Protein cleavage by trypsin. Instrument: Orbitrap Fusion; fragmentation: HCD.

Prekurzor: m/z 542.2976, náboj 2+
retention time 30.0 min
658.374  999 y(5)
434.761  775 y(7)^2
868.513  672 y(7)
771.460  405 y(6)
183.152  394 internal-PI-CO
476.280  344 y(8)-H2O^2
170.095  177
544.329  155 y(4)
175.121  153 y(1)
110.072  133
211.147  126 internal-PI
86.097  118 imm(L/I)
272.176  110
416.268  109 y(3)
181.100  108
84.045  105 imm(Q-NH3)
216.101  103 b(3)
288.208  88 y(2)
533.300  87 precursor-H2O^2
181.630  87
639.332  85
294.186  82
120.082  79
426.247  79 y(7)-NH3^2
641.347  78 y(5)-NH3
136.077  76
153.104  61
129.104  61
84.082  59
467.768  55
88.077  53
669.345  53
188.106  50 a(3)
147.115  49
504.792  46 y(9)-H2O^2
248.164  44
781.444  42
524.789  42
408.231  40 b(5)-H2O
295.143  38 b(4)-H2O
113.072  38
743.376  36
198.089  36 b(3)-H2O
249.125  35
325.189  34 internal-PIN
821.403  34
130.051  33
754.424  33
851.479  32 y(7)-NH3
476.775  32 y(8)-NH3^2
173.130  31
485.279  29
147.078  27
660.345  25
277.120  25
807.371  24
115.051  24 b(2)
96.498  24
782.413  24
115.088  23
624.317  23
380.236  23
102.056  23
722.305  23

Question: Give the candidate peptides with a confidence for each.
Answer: GGTPINQQLR
Probability: 0.99
Alternatives: none in contention

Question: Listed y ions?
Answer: y1, y2, y3, y4, y5, y6 and y7.

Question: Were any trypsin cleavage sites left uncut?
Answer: None present.

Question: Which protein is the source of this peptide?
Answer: DEAD-box ATP-dependent RNA helicase 37 (RH37, Q84W89), residues 273 to 282 (not unique: other genes encoding it, 2).

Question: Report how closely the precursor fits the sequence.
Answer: Using the theoretical m/z of 542.2989, one obtains an error of -2.4 ppm.